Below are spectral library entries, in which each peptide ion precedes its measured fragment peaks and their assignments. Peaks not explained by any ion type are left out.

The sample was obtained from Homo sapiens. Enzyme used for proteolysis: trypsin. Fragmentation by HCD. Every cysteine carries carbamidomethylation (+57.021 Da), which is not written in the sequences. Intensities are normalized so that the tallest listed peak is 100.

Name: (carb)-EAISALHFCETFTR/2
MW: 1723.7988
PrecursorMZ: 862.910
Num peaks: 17
110.071 100 immonium H
120.081 18 immonium F
145.061 26 a1
173.056 78 b1
175.119 31 y1
244.093 81 b2
251.149 10 internal-LH
272.161 15 internal-AIS
357.177 30 b3
426.199 28 b4-18
497.235 13 b5-18
524.282 18 y4
653.318 17 y5
813.355 34 y6
960.425 50 y7
1097.487 46 y8
1210.565 18 y9
P(correct): 99%